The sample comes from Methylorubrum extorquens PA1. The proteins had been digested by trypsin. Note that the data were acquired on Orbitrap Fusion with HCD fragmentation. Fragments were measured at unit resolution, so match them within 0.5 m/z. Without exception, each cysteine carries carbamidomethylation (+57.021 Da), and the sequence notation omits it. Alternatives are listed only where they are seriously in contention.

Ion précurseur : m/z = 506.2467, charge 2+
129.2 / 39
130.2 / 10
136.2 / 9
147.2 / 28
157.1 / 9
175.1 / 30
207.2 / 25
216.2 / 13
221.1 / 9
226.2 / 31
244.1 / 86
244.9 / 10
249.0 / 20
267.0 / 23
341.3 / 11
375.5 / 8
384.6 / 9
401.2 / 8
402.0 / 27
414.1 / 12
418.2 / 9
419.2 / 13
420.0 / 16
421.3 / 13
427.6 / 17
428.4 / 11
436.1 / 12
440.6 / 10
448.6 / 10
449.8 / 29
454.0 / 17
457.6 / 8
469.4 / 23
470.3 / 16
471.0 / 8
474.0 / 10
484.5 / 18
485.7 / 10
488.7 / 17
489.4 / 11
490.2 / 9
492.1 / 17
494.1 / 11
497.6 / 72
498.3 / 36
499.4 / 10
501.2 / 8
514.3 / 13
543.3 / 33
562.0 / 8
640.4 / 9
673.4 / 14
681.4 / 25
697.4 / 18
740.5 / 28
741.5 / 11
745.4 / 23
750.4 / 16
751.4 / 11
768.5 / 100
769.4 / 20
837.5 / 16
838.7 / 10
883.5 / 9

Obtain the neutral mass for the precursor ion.
The m/z less the proton mass (1.00728), all multiplied by 2, is 1010.479 Da.

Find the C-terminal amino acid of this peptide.
R, that is, arginine.

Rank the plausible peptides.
{"DGAPQAEAPR": "99%"}

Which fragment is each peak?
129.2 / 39 unknown
130.2 / 10 unknown
136.2 / 9 unknown
147.2 / 28 unknown
157.1 / 9 y1-H2O+
175.1 / 30 y1+
207.2 / 25 unknown
216.2 / 13 a3+
221.1 / 9 unknown
226.2 / 31 b3-H2O+
244.1 / 86 b3+
244.9 / 10 unknown
249.0 / 20 unknown
267.0 / 23 unknown
341.3 / 11 b4+
375.5 / 8 unknown
384.6 / 9 unknown
401.2 / 8 unknown
402.0 / 27 unknown
414.1 / 12 unknown
418.2 / 9 unknown
419.2 / 13 unknown
420.0 / 16 unknown
421.3 / 13 unknown
427.6 / 17 unknown
428.4 / 11 unknown
436.1 / 12 unknown
440.6 / 10 unknown
448.6 / 10 unknown
449.8 / 29 unknown
454.0 / 17 unknown
457.6 / 8 unknown
469.4 / 23 b5+
470.3 / 16 unknown
471.0 / 8 unknown
474.0 / 10 unknown
484.5 / 18 unknown
485.7 / 10 unknown
488.7 / 17 unknown
489.4 / 11 unknown
490.2 / 9 unknown
492.1 / 17 unknown
494.1 / 11 unknown
497.6 / 72 precursor-H2O++
498.3 / 36 unknown
499.4 / 10 unknown
501.2 / 8 unknown
514.3 / 13 unknown
543.3 / 33 y5+
562.0 / 8 unknown
640.4 / 9 unknown
673.4 / 14 unknown
681.4 / 25 unknown
697.4 / 18 unknown
740.5 / 28 b8+
741.5 / 11 b8+ iso1
745.4 / 23 unknown
750.4 / 16 unknown
751.4 / 11 unknown
768.5 / 100 y7+
769.4 / 20 y7+ iso1
837.5 / 16 b9+
838.7 / 10 unknown
883.5 / 9 unknown

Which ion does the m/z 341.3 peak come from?
The signal at m/z 341.3 is annotated b4+: the first 4 residues (DGAP), charge 1+.

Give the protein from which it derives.
Lipoprotein (TK0001_4436, A0A2N9AUU2), residues 161 to 170.

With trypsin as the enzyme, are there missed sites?
No missed sites.